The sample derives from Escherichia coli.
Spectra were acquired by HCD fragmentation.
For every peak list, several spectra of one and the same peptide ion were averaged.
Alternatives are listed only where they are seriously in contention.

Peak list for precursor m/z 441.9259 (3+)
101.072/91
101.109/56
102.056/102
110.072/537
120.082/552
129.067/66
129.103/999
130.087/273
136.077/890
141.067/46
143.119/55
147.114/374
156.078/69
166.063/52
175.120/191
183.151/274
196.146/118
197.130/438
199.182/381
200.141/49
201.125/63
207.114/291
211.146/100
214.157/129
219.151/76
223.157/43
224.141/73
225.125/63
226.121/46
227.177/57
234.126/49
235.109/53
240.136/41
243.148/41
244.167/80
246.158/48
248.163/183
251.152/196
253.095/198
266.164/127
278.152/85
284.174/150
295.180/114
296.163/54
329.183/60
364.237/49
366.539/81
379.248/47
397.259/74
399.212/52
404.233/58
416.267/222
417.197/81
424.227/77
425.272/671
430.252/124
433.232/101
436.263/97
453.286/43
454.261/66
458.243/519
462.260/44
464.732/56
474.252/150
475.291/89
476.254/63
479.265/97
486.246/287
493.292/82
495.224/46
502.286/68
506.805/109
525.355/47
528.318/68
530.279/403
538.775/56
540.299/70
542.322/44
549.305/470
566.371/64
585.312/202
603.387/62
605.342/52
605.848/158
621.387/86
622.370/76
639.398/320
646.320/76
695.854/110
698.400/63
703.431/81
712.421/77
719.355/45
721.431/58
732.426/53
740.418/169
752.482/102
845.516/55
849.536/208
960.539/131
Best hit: LLHDIEKNITK (firm)
PTMs: none; Species: Escherichia coli; Order not fixed by the main ion series: N8-I9
Labelled peaks: 101.109 is imm. K, 102.056 is imm. E, 110.072 is imm. H, 129.103 is y1-H2O, 130.087 is y1-NH3, 147.114 is y1, 199.182 is a2, 227.177 is b2, 240.136 is b4^2+, 248.163 is y2, 329.183 is internal NIT, 364.237 is b3, 366.539 is y9^3+, 404.233 is y10^3+, 475.291 is y4, 479.265 is b4, 495.224 is internal HDIE, 540.299 is y9-H2O^2+, 549.305 is y9^2+, 603.387 is y5, 605.848 is y10^2+, 732.426 is y6, 845.516 is y7, 960.539 is y8